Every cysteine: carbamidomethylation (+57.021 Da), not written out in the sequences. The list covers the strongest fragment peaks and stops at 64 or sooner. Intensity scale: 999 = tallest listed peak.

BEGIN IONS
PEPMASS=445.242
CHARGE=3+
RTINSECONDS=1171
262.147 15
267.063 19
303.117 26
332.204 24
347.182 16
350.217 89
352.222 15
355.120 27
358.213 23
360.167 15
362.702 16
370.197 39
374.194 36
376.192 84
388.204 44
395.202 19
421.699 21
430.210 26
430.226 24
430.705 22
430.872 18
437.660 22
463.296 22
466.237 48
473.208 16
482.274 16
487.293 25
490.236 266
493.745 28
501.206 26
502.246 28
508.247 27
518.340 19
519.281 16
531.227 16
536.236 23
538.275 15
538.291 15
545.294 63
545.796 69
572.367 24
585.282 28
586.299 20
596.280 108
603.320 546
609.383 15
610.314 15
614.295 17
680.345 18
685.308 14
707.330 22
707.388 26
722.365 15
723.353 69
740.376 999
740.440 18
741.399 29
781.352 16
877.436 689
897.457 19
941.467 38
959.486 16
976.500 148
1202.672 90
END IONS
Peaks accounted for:
262.147,y2+ +SR
376.192,y3+ +N
490.236,y4+ +N
603.320,y5+ +L
740.376,y6+ +H
877.436,y7+ +H
976.500,y8+ +V
545.294,y9++ +I
1202.672,y10+ +I
358.213,b3+ +MII
473.208,y4-NH3+
586.299,y5-NH3+
722.365,y6-H2O+
723.353,y6-NH3+
430.210,y7-H2O++
430.705,y7-NH3++
959.486,y8-NH3+
350.217,internal IVH
374.194,internal VHH
388.204,internal HHL
502.246,internal HHLN
545.796,y9++ isotope
Best hit: MIIVHHLNNSR
Probability correct: 0.99
Mods: none | Calculated monoisotopic mass: 1332.7085 Da | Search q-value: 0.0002 | Protein: glutathione transferase (CCNA_02936, A0A0H3CAC6) | Species: Caulobacter vibrioides | Neutral mass: 1332.704 Da | Order not shown by the fragments: S10-R11

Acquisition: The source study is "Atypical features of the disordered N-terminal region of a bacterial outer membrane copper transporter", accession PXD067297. The specimen is from Caulobacter vibrioides NA1000. Recorded for this sample: strain: NA1000; medium: PYE. The protein sample was treated with trypsin for digestion. Analysis was carried out on timsTOF Pro.